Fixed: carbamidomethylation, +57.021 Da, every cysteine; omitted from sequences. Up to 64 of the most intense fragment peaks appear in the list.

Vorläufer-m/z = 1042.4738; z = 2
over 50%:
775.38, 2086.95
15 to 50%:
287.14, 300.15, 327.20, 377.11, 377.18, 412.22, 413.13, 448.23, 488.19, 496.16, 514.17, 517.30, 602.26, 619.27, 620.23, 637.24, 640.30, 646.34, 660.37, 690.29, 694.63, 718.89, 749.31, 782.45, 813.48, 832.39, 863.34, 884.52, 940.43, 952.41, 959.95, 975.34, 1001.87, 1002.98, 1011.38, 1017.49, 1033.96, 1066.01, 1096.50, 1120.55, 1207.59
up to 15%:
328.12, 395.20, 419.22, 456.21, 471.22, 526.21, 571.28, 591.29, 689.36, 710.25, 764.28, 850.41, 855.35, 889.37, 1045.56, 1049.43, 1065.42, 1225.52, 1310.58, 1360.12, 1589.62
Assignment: FGLEGDEESTMLEESVSPK - 0.90
Modifications: none; Molecular formula: C88H138N20O36S; Explained intensity: 23%; Cleavages seen: 8 of 18; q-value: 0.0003; Taxon: Mus musculus; Stretches of unproven order: F1-G2, L3-D6, M11-L12, S15-K19
Ion assignments:
| m/z | ion |
|---|---|
| 300.15 | internal-GLE |
| 517.30 | y5 |
| 619.27 | b6 |
| 646.34 | y6 |
| 775.38 | y7 |
| 940.43 | y17++ |
| 959.95 | y18-H2O++ |
| 1033.96 | prec-NH3++ |
| 1065.42 | b10 |
| 1120.55 | y10 |
| 1207.59 | y11 |

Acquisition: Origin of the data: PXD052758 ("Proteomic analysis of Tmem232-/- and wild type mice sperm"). organism=Mus musculus. Recorded for this sample: material: sperm from caudal epididymis; time: 8 weeks old; multiplexed genotypes: Tmem232 knockout and wild type. Digestion enzyme: trypsin. Acquired on timsTOF Pro. Peaks come from MaxQuant's processed lists, in which most multiply charged fragments are given as 1+.